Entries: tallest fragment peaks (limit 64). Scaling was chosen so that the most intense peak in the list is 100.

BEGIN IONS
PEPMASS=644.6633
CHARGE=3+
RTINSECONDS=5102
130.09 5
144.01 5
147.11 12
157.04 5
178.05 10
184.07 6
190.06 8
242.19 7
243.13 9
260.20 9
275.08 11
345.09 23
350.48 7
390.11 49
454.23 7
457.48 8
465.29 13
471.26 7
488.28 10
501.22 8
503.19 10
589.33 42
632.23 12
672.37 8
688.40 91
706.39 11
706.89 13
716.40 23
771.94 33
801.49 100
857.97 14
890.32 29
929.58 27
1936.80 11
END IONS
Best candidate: [Carbamidomethyl]-C[Carbamidomethyl]GDLEEELKIVTNNLK
How sure: probable
Could also be: none
PTMs: carbamidomethylation on the N-terminus and carbamidomethylation on C1
Theoretical neutral mass: 1930.9670 Da
Error: +0.6 ppm
Matched intensity: 82%
Cleavages seen: 13 of 15
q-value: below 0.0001
Source protein: Tropomyosin beta chain (Tpm2, P58774)
Residues: 190-205
Neutral mass: 1930.968 Da
Order not fixed by the main ion series: none
Marked peaks: 147.11 [y1], 260.20 [y2], 488.28 [y4], 589.33 [y5], 688.40 [y6], 801.49 [y7], 929.58 [y8], 465.29 [y8^2], 771.94 [y13^2], 857.97 [y15^2], 275.08 [b2], 390.11 [b3], 503.19 [b4], 632.23 [b5], 890.32 [b7], 130.09 [y1-NH3], 242.19 [y2-H2O], 471.26 [y4-NH3], 706.39 [y12-H2O^2], 706.89 [y12-NH3^2], 190.06 [a1], 243.13 [internal LE], 501.22 [internal LEEE]

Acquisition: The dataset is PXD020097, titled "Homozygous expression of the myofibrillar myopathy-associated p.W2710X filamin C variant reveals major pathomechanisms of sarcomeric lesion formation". Sample source (organism): Mus musculus. Conditions of this sample: material: soleus muscle fiber sarcoplasm, laser-microdissected; extract: tryptic digest. Enzymatic digestion was performed using trypsin. Instrument = Q Exactive.